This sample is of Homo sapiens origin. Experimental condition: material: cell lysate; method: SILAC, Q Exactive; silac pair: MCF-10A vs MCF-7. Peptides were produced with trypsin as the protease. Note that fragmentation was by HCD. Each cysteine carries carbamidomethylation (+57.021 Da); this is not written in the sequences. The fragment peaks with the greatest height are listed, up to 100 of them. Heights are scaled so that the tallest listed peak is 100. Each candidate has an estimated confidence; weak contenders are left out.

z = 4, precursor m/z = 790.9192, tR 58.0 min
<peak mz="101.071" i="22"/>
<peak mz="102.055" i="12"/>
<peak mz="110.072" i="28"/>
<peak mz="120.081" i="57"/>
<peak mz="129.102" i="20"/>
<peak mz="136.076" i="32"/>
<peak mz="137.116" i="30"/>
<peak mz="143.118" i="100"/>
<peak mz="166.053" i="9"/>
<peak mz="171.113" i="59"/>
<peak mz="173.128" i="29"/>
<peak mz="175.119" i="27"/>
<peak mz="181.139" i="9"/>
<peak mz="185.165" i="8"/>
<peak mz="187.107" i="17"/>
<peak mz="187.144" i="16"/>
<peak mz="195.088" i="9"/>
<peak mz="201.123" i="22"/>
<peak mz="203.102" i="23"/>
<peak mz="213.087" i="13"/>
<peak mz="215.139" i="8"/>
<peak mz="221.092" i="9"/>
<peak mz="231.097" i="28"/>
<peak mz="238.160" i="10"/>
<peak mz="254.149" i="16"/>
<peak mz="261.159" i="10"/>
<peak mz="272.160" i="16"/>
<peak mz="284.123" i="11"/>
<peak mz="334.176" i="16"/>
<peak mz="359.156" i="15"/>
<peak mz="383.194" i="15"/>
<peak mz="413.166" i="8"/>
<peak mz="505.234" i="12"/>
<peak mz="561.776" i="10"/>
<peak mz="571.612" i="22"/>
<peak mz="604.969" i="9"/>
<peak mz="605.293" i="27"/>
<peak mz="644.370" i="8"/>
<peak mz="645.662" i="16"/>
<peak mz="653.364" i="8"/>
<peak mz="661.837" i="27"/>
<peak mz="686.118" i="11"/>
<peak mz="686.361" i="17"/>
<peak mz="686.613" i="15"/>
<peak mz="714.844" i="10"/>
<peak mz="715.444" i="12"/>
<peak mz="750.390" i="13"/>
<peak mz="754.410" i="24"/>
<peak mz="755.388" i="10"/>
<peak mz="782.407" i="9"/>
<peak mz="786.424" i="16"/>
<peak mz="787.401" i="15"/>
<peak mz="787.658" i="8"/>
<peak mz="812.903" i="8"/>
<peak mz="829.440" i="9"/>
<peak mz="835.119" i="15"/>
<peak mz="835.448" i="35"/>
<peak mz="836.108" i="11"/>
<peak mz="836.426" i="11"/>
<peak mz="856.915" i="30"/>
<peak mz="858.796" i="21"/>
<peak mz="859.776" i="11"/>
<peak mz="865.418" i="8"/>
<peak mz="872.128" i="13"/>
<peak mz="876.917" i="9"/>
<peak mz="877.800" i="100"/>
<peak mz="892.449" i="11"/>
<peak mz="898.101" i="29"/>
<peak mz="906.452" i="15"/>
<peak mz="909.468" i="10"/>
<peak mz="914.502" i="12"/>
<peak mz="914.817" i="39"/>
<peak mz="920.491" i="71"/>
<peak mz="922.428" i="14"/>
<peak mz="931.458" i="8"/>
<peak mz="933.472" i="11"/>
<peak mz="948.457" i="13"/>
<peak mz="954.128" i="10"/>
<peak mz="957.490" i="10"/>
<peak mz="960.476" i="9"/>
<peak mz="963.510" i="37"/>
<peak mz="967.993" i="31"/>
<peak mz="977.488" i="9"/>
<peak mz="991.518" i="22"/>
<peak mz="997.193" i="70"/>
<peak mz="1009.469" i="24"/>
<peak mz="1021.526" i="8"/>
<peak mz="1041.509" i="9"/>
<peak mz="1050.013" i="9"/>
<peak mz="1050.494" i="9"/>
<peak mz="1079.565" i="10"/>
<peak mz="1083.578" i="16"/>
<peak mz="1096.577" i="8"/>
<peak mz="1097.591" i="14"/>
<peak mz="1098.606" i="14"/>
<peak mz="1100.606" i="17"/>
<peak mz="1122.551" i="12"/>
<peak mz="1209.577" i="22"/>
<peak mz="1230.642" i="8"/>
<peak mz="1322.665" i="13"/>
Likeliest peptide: AVTEQGAELSNEERNLLSVAYKNVVGGRR picked at isotope +1 [probable]
Monoisotopic mass: 3158.6432 Da; Matched intensity: 38%; Protein match: 14-3-3 protein theta (YWHAQ, P27348); Position in protein: 28-56; Protein's organism: Homo sapiens; Observed mass: 3159.648 Da (M+1 peak)
Fragment assignments:
101.071 immonium Q
102.055 immonium E
136.076 immonium Y
143.118 a2
171.113 b2
175.119 y1
215.139 y6+++
254.149 b3-H2O
272.160 b3
334.176 int(VAY)
359.156 int(TEQ)
383.194 b4-H2O
644.370 y17+++
653.364 y12++
754.410 y20+++
835.119 y22+++
835.448 y22+++ M+1
858.796 y23+++
877.800 y24+++
920.491 y25+++
963.510 y26+++
997.193 y27+++